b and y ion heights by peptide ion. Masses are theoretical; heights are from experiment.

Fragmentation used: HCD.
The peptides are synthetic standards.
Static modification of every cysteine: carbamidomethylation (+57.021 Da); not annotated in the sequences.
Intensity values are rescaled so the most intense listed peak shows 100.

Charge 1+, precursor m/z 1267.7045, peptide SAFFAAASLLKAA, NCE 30
289.187 100 y3
306.145 88 b3
402.271 38 y4
453.213 42 b4
524.250 99 b5
595.287 95 b6
602.387 55 y6
666.325 99 b7
753.357 91 b8

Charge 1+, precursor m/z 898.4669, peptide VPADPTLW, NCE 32
197.128 25 b2
205.097 32 y1
318.181 44 y2
383.193 100 b4
419.229 13 y3
516.282 89 y4
581.293 35 b6
694.377 35 b7
799.398 40 y7

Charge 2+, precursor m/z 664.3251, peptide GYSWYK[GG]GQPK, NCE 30
147.113 8 y1
221.092 25 b2
244.166 60 y2
308.124 23 b3
372.224 4 y3
417.727 11 y6++
429.246 45 y4
494.203 4 b4
510.767 21 y7++
554.283 25 y8++
635.814 7 y9++
671.383 51 y5
834.447 100 y6
899.405 7 b6
956.426 2 b7
1020.526 35 y7
1084.485 9 b8
1107.558 41 y8

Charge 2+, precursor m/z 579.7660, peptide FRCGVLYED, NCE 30
134.045 16 y1
263.087 18 y2
304.177 5 b2
367.194 7 b6++
426.151 11 y3
448.726 6 b7++
464.207 2 b3
513.247 4 b8++
521.229 4 b4
539.235 3 y4
620.297 36 b5
733.381 100 b6
896.445 68 b7
1011.456 2 y8
1025.487 10 b8

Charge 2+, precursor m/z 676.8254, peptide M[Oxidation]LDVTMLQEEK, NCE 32
147.113 12 y1
261.127 64 b2
276.155 14 y2
376.154 52 b3
405.198 16 y3
475.222 11 b4
533.257 29 y4
576.270 4 b5
646.341 31 y5
777.381 34 y6
878.429 98 y7
977.497 42 y8
1092.524 100 y9
1205.608 15 y10

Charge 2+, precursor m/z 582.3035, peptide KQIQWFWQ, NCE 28
147.076 100 y1
333.156 87 y2
370.245 22 b3
498.303 24 b4
666.303 18 y4
684.383 31 b5
831.451 81 b6
1017.531 66 b7

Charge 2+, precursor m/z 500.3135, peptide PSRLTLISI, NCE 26
132.102 24 y1
185.092 4 b2
219.134 72 y2
332.218 5 y3
334.708 11 b6++
341.193 1 b3
391.250 22 b7++
434.766 23 b8++
454.277 2 b4
555.325 4 b5
668.409 45 b6
781.493 100 b7
868.525 27 b8
902.567 2 y8

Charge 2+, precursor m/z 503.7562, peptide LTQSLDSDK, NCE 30
147.113 23 y1
215.139 51 b2
262.140 6 y2
349.172 27 y3
396.690 13 y7++
447.214 18 y8++
464.199 32 y4
577.283 24 y5
664.315 100 y6
792.373 89 y7
893.421 66 y8